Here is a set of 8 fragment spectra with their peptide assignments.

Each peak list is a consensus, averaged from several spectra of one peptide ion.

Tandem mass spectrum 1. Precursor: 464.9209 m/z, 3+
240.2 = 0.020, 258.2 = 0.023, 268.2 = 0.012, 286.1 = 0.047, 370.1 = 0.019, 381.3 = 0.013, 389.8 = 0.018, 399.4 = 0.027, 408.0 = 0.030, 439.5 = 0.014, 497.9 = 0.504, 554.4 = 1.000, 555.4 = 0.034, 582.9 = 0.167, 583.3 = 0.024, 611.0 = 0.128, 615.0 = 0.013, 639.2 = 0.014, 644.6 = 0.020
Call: DGLITDLYARQK
Estimated probability: 90%
Alternatives: -
Formula: C61H101N17O20
Protein's organism: Schizosaccharomyces pombe
Interpreted peaks:
mz,ion
497.9,y8++
554.4,y9++ +I
611.0,y10++ +L
286.1,b3 +DGL
399.4,b4 +I

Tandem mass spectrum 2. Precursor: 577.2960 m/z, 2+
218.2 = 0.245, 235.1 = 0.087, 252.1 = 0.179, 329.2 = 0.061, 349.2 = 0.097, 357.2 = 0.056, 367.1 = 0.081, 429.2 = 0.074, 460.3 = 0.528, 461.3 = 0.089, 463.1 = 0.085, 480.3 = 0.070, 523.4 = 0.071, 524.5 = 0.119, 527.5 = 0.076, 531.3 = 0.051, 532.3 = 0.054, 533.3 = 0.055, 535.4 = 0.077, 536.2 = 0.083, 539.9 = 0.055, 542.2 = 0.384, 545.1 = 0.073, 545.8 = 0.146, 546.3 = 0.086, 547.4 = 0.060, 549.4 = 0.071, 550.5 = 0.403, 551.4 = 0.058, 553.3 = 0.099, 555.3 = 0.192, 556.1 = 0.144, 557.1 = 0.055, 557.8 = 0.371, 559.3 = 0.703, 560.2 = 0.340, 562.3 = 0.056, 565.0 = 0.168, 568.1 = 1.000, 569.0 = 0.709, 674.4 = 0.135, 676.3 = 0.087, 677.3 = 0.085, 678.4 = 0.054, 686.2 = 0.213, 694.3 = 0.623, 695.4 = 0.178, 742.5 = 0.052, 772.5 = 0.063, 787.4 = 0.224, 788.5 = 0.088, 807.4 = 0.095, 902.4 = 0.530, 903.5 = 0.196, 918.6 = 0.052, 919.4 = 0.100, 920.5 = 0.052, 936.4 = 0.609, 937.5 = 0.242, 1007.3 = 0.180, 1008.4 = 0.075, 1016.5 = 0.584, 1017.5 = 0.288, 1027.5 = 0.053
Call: HNDLVDLEAK
Estimated probability: 99%
Alternatives: -
Formula: C49H80N14O18
Protein's organism: Schizosaccharomyces pombe
Interpreted peaks:
mz,ion
218.2,y2 +AK
460.3,y4 +LE
674.4,y6 +VD
787.4,y7 +L
902.4,y8 +D
1016.5,y9 +N
252.1,b2 +HN
367.1,b3 +D
480.3,b4 +L
694.3,b6 +VD
807.4,b7 +L
936.4,b8 +E
329.2,y3-H2O
235.1,b2-NH3
349.2,b3-H2O
463.1,b4-NH3
562.3,b5-NH3
676.3,b6-H2O
919.4,b8-NH3
568.1,precursor-H2O++
461.3,y4 isotope
695.4,b6 isotope
788.5,y7 isotope
903.5,y8 isotope
920.5,b8-NH3 isotope
937.5,b8 isotope
1017.5,y9 isotope

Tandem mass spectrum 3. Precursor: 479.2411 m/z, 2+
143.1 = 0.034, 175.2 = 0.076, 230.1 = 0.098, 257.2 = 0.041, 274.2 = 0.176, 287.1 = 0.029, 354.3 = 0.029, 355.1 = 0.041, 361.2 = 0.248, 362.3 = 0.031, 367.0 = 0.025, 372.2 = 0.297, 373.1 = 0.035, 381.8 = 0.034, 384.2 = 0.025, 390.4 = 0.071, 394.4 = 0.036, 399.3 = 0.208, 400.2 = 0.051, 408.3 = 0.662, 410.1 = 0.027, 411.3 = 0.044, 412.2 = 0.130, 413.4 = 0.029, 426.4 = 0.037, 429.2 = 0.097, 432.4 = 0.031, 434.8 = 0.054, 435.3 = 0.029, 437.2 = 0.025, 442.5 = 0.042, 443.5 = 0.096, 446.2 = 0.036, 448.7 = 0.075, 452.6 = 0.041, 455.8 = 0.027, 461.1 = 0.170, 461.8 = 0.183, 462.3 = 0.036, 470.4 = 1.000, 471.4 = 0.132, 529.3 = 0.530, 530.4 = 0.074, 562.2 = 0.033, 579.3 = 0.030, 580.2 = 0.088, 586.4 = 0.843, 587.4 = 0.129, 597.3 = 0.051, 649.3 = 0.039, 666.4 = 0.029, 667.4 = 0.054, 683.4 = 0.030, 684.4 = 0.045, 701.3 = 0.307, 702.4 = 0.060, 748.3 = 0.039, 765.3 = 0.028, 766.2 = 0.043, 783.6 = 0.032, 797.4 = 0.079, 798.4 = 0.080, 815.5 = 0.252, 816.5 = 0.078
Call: AANDGPASVR
Estimated probability: 99%
Alternatives: -
Formula: C38H64N14O15
Protein's organism: Schizosaccharomyces pombe
Interpreted peaks:
mz,ion
175.2,y1 +R
274.2,y2 +V
361.2,y3 +S
432.4,y4 +A
529.3,y5 +P
586.4,y6 +G
701.3,y7 +D
815.5,y8 +N
408.3,y8++
143.1,b2 +AA
372.2,b4 +ND
429.2,b5 +G
597.3,b7 +PA
683.4,y7-H2O
797.4,y8-H2O
798.4,y8-NH3
399.3,y8-H2O++
355.1,b4-NH3
412.2,b5-NH3
579.3,b7-H2O
580.2,b7-NH3
666.4,b8-H2O
765.3,b9-H2O
470.4,precursor-H2O++
362.3,y3 isotope
373.1,b4 isotope
413.4,b5-NH3 isotope
530.4,y5 isotope
587.4,y6 isotope
702.4,y7 isotope
816.5,y8 isotope

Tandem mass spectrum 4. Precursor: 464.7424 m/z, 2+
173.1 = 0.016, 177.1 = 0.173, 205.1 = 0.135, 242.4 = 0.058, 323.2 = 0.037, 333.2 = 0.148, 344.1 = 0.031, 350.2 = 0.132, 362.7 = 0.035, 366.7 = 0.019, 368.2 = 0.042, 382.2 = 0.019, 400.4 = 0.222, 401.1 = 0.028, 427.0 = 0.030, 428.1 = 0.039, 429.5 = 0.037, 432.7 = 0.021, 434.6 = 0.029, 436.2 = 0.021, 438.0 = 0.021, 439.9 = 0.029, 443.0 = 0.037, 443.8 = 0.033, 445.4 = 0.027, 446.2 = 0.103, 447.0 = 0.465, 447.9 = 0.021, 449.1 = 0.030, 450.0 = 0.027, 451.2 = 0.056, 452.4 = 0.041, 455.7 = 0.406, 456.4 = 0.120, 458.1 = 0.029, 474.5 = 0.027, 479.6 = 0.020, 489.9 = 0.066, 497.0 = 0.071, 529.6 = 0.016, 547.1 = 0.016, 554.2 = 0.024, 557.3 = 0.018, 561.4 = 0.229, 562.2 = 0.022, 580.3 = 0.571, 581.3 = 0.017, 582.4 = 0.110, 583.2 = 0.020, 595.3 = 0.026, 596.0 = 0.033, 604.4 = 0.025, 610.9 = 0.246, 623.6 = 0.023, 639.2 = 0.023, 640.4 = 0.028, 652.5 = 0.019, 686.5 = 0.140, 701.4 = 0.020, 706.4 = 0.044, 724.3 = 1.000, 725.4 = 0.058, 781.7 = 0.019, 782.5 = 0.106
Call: GFYSDVIK
Estimated probability: 98%
Alternatives: -
Formula: C44H65N9O13
Protein's organism: Schizosaccharomyces pombe
Interpreted peaks:
mz,ion
561.4,y5
724.3,y6 +Y
205.1,b2 +GF
368.2,b3 +Y
782.5,b7
706.4,y6-H2O
350.2,b3-H2O
177.1,a2
455.7,precursor-H2O++
725.4,y6 isotope

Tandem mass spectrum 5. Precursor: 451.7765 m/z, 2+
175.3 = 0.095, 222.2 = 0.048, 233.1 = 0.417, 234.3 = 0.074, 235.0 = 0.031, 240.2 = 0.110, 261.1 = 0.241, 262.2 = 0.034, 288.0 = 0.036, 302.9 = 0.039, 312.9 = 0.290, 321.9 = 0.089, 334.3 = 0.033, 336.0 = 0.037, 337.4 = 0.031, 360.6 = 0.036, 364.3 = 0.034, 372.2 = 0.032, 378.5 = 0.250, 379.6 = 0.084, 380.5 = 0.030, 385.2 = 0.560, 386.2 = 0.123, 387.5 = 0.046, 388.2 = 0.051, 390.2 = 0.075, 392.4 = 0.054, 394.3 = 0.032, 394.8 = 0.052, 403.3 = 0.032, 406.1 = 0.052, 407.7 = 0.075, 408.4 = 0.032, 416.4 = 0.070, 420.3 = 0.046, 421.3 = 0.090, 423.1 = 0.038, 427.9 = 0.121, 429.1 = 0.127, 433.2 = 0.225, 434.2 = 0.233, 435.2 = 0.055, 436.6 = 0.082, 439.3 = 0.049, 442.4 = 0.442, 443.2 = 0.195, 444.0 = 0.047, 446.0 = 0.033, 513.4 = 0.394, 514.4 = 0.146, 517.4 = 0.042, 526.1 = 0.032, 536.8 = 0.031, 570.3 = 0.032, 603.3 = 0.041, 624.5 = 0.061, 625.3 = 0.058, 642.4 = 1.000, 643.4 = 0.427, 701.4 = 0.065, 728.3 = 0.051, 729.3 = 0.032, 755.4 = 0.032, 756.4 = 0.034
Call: FLEKPIR
Estimated probability: 99%
Alternatives: -
Formula: C43H71N11O10
Protein's organism: Schizosaccharomyces pombe
Interpreted peaks:
mz,ion
175.3,y1 +R
385.2,y3 +PI
513.4,y4 +K
642.4,y5 +E
321.9,y5++
755.4,y6 +L
378.5,y6++
261.1,b2 +FL
390.2,b3 +E
728.3,b6 +KPI
312.9,y5-H2O++
372.2,b3-H2O
233.1,a2
442.4,precursor-H2O++
386.2,y3 isotope
514.4,y4 isotope
643.4,y5 isotope

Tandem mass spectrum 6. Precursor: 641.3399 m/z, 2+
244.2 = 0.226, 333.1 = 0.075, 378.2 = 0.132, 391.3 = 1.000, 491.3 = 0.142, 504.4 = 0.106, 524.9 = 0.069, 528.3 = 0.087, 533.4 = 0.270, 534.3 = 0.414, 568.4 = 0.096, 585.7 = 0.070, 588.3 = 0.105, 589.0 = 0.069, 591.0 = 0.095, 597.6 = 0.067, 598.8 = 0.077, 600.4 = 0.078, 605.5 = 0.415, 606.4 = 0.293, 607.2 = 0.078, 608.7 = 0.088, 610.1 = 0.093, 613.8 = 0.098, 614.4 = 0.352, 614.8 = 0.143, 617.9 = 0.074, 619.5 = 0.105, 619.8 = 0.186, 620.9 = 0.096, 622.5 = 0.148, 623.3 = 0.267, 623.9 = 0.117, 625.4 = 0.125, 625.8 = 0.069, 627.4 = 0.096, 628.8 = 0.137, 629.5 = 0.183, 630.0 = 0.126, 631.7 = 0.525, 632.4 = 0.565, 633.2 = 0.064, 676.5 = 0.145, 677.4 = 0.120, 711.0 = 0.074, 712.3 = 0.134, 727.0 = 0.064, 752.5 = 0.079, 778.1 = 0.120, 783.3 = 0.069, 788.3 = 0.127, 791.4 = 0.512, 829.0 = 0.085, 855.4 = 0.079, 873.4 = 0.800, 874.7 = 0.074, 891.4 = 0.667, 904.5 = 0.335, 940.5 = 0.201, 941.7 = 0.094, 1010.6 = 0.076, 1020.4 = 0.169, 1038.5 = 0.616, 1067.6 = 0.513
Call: DVYLDATLFPK
Estimated probability: 99%
Alternatives: -
Formula: C61H92N12O18
Protein's organism: Schizosaccharomyces pombe
Interpreted peaks:
mz,ion
244.2,y2 +PK
391.3,y3 +F
504.4,y4 +L
605.5,y5 +T
676.5,y6 +A
791.4,y7 +D
904.5,y8 +L
1067.6,y9 +Y
534.3,y9++
378.2,b3 +DVY
491.3,b4 +L
891.4,b8
1038.5,b9 +F
588.3,b5-H2O
873.4,b8-H2O
1010.6,a9
632.4,precursor-H2O++

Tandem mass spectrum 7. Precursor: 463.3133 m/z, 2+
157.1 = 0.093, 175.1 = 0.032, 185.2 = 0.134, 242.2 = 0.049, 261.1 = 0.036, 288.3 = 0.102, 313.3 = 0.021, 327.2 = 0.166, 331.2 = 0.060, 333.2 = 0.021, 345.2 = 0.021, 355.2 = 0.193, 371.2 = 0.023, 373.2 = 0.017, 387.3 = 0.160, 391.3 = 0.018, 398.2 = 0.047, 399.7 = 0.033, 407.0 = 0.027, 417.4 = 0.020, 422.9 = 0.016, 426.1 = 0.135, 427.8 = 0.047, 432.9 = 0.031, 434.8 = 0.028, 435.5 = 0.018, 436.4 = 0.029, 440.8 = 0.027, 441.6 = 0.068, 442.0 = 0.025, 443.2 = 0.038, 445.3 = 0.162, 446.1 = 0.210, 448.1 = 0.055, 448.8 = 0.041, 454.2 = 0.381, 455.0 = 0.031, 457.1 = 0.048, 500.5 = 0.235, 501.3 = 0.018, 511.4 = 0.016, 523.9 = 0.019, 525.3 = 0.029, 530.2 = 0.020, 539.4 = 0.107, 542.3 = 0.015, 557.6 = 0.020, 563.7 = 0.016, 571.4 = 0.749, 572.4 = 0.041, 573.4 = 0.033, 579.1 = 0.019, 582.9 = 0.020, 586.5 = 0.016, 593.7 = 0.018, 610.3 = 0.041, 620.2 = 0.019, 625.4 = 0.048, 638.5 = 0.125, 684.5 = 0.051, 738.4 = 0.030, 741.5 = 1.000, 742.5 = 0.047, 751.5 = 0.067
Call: AIGIALVLR
Estimated probability: 99%
Alternatives: -
Formula: C43H80N12O10
Protein's organism: Schizosaccharomyces pombe
Interpreted peaks:
mz,ion
175.1,y1 +R
288.3,y2 +L
387.3,y3 +V
500.5,y4 +L
571.4,y5 +A
684.5,y6 +I
741.5,y7 +G
427.8,y8++ +I
185.2,b2 +AI
242.2,b3 +G
355.2,b4 +I
539.4,b6 +AL
638.5,b7 +V
751.5,b8 +L
157.1,y1-H2O or a2
454.2,precursor-H2O++
572.4,y5 isotope
742.5,y7 isotope

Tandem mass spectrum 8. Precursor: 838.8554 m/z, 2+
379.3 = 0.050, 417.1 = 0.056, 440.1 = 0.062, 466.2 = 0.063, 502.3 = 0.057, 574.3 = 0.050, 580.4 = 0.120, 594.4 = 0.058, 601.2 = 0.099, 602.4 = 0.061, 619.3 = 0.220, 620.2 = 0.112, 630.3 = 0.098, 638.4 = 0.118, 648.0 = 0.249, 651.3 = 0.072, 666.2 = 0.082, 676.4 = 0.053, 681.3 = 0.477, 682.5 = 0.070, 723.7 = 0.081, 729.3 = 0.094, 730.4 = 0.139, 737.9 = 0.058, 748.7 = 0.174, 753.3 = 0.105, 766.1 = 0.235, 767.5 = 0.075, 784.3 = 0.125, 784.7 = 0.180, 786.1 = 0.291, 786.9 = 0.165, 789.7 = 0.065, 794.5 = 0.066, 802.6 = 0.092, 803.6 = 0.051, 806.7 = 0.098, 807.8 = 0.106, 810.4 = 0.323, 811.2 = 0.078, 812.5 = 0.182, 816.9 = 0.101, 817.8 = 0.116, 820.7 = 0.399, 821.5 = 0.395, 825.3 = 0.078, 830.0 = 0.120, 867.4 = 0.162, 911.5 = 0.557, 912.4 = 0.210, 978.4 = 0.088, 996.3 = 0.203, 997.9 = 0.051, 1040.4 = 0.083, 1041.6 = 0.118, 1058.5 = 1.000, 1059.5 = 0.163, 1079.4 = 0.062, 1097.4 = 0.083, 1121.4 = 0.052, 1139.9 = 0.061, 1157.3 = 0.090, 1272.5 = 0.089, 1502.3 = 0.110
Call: DSSDDVFTETNSGFR
Estimated probability: 99%
Alternatives: -
Formula: C69H101N19O30
Protein's organism: Schizosaccharomyces pombe
Interpreted peaks:
mz,ion
379.3,y3 +GFR
466.2,y4 +S
580.4,y5 +N
681.3,y6 +T
810.4,y7 +E
911.5,y8 +T
1058.5,y9 +F
1272.5,y11 +DV
737.9,y13++ +SD
619.3,b6
766.1,b7 +F
867.4,b8 +T
996.3,b9 +E
1097.4,b10 +T
502.3,b5-H2O
601.2,b6-H2O
978.4,b9-H2O
1079.4,b10-H2O
830.0,precursor-H2O++
620.2,b6 isotope
912.4,y8 isotope
1059.5,y9 isotope

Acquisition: Organism(s): Schizosaccharomyces pombe. Fragmentation method: CID. The fragment scans are low resolution (about ±0.5 m/z).